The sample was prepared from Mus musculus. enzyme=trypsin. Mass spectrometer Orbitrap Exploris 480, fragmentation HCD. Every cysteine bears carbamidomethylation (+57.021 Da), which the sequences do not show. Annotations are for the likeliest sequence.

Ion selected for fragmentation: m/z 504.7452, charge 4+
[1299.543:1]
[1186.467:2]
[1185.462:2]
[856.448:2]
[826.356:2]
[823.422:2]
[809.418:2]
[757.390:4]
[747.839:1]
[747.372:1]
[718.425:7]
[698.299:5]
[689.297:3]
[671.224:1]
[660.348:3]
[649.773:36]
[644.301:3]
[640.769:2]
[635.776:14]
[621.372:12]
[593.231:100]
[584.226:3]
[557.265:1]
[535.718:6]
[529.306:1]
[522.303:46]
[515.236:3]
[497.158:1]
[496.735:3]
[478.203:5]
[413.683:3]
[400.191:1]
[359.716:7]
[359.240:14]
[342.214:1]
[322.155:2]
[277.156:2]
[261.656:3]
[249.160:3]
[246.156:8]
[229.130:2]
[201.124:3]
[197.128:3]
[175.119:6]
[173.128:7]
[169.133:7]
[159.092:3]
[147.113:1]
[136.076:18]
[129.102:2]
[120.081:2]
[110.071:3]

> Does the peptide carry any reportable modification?
No, there is none to report.

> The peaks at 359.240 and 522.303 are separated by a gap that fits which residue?
The gap amounts to 163.063; the matching residue is tyrosine (Y) at residue mass 163.063.

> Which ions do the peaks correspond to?
175.119 y1, 246.156 y2, 359.240 y3, 522.303 y4, 261.656 y4^2, 621.372 y5, 718.425 y6, 359.716 y6^2, 515.236 b4, 689.297 b6, 826.356 b7, 413.683 b7^2, 478.203 b8^2, 535.718 b9^2, 1185.462 b10, 593.231 b10^2, 649.773 b11^2, 698.299 b12^2, 747.839 b13^2, 229.130 y2-NH3, 342.214 y3-NH3, 584.226 b10-H2O^2, 640.769 b11-H2O^2, 169.133 int(PV-CO), 197.128 int(PV), 249.160 int(YL-CO), 277.156 int(YL), 110.071 imm. H, 136.076 imm. Y, 159.092 imm. W, 1186.467 b10 isotope

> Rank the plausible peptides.
1. RGWDSSHEDDLPVYLAR [firm]